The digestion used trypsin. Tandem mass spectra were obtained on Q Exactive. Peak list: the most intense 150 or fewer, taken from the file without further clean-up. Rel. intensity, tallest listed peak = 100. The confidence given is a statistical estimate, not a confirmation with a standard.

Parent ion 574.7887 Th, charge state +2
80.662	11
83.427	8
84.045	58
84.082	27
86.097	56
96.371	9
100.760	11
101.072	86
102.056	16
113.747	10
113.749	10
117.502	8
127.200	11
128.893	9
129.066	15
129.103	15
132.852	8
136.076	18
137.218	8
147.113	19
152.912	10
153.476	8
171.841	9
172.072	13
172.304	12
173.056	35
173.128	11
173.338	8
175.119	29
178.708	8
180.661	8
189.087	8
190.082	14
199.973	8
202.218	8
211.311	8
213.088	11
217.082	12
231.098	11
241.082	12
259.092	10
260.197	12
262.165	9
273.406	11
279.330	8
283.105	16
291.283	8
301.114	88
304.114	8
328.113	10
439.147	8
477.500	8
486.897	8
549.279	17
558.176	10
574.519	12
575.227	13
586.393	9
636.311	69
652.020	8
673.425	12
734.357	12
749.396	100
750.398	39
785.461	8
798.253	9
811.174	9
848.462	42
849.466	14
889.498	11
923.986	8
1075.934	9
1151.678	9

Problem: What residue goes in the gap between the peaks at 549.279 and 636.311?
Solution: Subtraction gives 87.032, which matches the residue mass of serine (S) (87.032).

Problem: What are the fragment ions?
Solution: 175.12 y1 +R; 549.28 y5; 636.31 y6 +S; 749.40 y7 +L; 848.46 y8 +V; 173.06 b2 +DG; 301.11 b3 +Q; 283.11 b3-18; 84.05 immonium Q-17; 86.10 immonium L/I; 101.07 immonium Q; 136.08 immonium Y; 750.40 y7 iso1; 849.47 y8 iso1

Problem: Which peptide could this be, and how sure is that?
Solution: DGQVLSGGPYR
Match probability: 0.99

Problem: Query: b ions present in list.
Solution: b2 and b3.

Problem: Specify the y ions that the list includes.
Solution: y1, y5, y6, y7 and y8.

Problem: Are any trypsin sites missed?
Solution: None.

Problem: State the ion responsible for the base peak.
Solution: The ion at m/z 749.396 is y7, corresponding to the last 7 residues (LSGGPYR), charge 1+.